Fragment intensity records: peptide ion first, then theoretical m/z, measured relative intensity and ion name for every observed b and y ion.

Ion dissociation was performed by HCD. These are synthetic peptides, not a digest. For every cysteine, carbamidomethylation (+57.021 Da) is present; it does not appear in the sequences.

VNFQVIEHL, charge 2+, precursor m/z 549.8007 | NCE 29
132.102 19 y(1)
214.119 100 b(2)
269.161 51 y(2)
361.187 19 b(3)
398.203 22 y(3)
489.246 8 b(4)
511.287 35 y(4)
610.356 46 y(5)
738.414 16 y(6)
885.483 20 y(7)
999.526 4 y(8)

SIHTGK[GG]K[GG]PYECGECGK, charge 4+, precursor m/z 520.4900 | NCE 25
147.113 2 y(1)
201.123 5 b(2)
204.134 5 y(2)
275.618 4 y(5) 2+
338.182 7 b(3)
355.633 26 y(6) 2+
364.165 18 y(3)
369.698 5 b(6) 2+
414.219 3 b(9) 3+
420.155 5 y(7) 2+
439.230 5 b(4)
457.233 25 b(10) 3+
490.767 32 b(7) 2+
493.208 12 y(4)
510.577 17 b(11) 3+
529.584 5 b(12) 3+
550.229 100 y(5)
581.259 4 y(13) 3+
620.825 12 b(9) 2+
626.946 26 y(14) 3+
671.282 12 y(10) 2+
685.347 27 b(10) 2+
710.260 46 y(6)
765.362 4 b(11) 2+
839.302 10 y(7)
1099.418 3 y(9)

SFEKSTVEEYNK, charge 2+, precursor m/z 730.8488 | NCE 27
147.113 19 y(1)
235.108 45 b(2)
261.156 26 y(2)
364.150 23 b(3)
424.219 24 y(3)
492.245 8 b(4)
549.277 37 y(9) 2+
553.262 20 y(4)
579.277 14 b(5)
600.775 3 b(10) 2+
613.799 41 y(10) 2+
680.325 8 b(6)
682.304 24 y(5)
687.333 9 y(11) 2+
779.393 13 b(7)
781.373 18 y(6)
882.420 28 y(7)
908.436 13 b(8)
969.452 100 y(8)
1037.479 19 b(9)
1097.547 35 y(9)
1200.542 12 b(10)
1226.590 20 y(10)
1314.585 11 b(11)

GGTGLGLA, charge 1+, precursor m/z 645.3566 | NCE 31
203.139 10 y(2)
216.098 6 b(3)
260.160 13 y(3)
273.119 29 b(4)
373.245 23 y(4)
386.203 100 b(5)
430.266 19 y(5)
443.225 61 b(6)
531.314 26 y(6)
556.309 94 b(7)

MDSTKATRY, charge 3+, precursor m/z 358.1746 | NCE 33
182.081 2 y(1)
247.075 2 b(2)
319.685 10 y(5) 2+
338.182 5 y(2)
370.208 6 y(6) 2+
413.725 9 y(7) 2+
439.230 29 y(3)
471.238 11 y(8) 2+
510.267 100 y(4)
638.362 37 y(5)
739.410 13 y(6)
826.442 1 y(7)